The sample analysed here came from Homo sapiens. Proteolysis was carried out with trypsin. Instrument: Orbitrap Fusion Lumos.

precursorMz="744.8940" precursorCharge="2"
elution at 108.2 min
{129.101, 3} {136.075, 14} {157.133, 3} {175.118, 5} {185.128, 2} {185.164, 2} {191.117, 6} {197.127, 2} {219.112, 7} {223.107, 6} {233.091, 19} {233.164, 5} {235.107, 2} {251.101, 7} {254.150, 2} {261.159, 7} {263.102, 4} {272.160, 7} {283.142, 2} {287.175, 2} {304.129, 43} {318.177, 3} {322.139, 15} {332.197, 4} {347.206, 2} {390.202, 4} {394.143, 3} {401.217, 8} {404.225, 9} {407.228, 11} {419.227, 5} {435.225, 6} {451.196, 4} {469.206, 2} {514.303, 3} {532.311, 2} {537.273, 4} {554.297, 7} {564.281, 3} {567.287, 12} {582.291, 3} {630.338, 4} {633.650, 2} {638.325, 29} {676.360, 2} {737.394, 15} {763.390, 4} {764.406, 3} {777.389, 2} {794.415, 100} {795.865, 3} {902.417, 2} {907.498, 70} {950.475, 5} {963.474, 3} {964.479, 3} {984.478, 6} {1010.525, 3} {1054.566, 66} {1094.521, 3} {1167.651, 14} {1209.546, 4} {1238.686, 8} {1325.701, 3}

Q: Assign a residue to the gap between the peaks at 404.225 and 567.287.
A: The two peaks differ by 163.062; this matches tyrosine (Y), residue mass 163.063.

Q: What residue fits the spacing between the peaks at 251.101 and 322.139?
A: The gap amounts to 71.038; the matching residue is alanine (A) at residue mass 71.037.

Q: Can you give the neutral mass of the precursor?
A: (m/z − 1.00728) × 2 = 1487.773 Da.

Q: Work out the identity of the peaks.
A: {"175.12": "y1", "347.21": "y3", "404.23": "y4", "567.29": "y5", "638.33": "y6", "737.39": "y7", "794.42": "y8", "907.50": "y9", "1054.57": "y10", "1167.65": "y11", "1238.69": "y12", "251.10": "b2", "322.14": "b3", "435.23": "b4", "582.29": "b5", "777.39": "y8-NH3", "233.09": "b2-H2O", "304.13": "b3-H2O", "564.28": "b5-H2O", "223.11": "a2", "407.23": "a4", "554.30": "a5", "157.13": "int(AL-CO)", "185.13": "int(AL)", "233.16": "int(LF-CO)", "235.11": "int(AY)", "254.15": "int(SAL-H2O)", "261.16": "int(LF)", "272.16": "int(SAL)", "332.20": "int(ALF)", "419.23": "int(SALF)", "136.08": "imm Y"}

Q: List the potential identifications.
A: YSALFLGVAYGATR
Reliability: high
Not ruled out: nothing close

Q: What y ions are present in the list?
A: y1, y3, y4, y5, y6, y7, y8, y9, y10, y11 and y12.

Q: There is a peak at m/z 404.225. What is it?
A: m/z: 404.225 | Ion: y4 | Description: the last 4 residues (GATR), charge 1+

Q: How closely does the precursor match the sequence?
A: Calculated m/z: 744.8959; error: -2.6 ppm.

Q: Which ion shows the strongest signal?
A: The identity of the m/z 794.415 peak is y8: the last 8 residues (GVAYGATR), charge 1+.